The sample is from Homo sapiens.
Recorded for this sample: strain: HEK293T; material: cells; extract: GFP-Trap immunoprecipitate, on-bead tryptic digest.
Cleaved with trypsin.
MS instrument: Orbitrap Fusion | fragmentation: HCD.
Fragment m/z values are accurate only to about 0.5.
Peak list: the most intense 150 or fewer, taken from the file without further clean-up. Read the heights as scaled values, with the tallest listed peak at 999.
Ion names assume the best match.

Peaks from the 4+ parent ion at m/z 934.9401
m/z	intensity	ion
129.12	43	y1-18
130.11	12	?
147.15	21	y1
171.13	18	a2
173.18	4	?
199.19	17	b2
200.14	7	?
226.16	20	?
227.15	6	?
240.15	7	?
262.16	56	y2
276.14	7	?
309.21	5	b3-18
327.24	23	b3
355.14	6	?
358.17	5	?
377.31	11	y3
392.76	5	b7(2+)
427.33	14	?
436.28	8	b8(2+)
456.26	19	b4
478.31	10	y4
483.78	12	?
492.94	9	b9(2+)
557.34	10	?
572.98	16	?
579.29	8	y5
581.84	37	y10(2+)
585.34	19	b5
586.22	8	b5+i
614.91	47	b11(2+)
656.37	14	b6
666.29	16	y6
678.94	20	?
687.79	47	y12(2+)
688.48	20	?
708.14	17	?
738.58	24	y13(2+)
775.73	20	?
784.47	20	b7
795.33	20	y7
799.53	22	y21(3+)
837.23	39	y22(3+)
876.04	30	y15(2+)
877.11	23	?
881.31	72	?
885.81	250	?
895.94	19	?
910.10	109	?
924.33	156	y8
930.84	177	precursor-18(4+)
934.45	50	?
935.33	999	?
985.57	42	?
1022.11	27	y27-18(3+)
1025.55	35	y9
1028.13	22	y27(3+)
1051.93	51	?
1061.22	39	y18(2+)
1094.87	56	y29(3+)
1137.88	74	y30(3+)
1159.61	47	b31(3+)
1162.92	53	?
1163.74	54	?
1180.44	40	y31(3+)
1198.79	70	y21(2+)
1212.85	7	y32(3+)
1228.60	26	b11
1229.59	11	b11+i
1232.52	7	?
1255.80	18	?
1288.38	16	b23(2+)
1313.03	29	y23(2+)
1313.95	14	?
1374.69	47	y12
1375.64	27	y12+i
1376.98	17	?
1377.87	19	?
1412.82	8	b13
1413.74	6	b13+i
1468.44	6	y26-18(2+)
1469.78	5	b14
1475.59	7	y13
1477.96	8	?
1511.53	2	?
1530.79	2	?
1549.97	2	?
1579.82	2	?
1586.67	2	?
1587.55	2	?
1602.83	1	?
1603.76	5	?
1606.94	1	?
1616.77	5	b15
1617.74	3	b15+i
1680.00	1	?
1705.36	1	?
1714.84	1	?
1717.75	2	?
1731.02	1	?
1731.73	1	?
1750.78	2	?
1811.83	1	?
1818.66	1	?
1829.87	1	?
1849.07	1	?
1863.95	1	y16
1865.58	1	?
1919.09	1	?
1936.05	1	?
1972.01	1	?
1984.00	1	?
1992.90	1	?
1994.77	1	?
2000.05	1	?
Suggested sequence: TPKEEAQSLEDLAGFKELFQTPDHTEESTTDDK
Estimated confidence: 99%
Modifications: none
Formula: C160H246N40O63
Share of listed intensity explained: 43%
Source protein: Proliferation marker protein Ki-67 (MKI67, P46013)